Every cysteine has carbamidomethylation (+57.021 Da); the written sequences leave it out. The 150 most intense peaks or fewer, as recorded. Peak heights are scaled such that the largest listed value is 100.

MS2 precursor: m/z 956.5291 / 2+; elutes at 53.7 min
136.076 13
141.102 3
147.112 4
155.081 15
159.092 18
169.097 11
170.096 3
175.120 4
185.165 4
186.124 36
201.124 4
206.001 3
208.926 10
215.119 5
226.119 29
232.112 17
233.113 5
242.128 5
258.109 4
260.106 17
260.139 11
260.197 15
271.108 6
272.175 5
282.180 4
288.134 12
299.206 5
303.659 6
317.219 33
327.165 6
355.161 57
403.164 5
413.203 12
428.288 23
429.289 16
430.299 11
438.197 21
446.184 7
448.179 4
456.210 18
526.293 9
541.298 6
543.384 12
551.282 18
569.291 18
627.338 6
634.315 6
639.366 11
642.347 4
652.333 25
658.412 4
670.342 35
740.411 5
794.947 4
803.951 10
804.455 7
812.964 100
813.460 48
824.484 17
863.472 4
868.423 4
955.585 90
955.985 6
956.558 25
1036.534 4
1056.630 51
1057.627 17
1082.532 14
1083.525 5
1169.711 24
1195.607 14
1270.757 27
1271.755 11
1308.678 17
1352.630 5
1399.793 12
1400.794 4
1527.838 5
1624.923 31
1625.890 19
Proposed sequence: WTPGAETLTPSLDLIGKI
Confidence: near certain
Mass error: +4.3 ppm
Bonds covered: 12 of 17
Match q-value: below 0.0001
Measured neutral mass: 1911.044 Da
Fragment matches:
mz,ion
260.197,y2
317.219,y3
430.299,y4
543.384,y5
658.412,y6
1056.630,y10
1169.711,y11
1270.757,y12
1399.793,y13
1527.838,y15
1624.923,y16
812.964,y16 2+
863.472,y17 2+
288.134,b2
299.206,y3-H2O
803.951,y16-H2O 2+
260.139,a2
226.119,PGA internal
258.109,GAE internal
327.165,TPGA internal
355.161,PGAE internal
413.203,PSLD internal
456.210,PGAET internal
569.291,PGAETL internal
639.366,PSLDLI internal
159.092,Imm-W
804.455,y16-H2O 2+ iso1
813.460,y16 2+ iso1
1057.627,y10 iso1
1271.755,y12 iso1
1400.794,y13 iso1

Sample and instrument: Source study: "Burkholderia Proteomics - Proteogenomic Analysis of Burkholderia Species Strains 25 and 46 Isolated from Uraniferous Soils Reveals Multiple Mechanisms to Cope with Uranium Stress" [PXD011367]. The sample is from Burkholderia sp. H5.7(2011). Two Burkholderia strains isolated from uranium-contaminated soil were grown in microcosms with or without uranyl nitrate to study how they cope with uranium stress. Cell proteomes from treated and untreated cultures at day 1, the time of maximum uranium depletion, were compared by label-free shotgun proteomics alongside genome sequencing. Cell pellets lysed in SDS buffer with freeze-thaw and bead beating; SDS-PAGE lanes cut into four sections, in-gel trypsin digestion; nanoLC C18 60 min gradient, Q Exactive HF data-dependent MS/MS; three technical replicates. Experimental condition: strain: SRS-46; genome: SAMN08567954; material: cells; treatment: uranyl nitrate; dose: 1000 µM uranium; time: 1 day; medium: 4 M medium with 0.04% yeast extract. The peptides come from proteins digested with trypsin.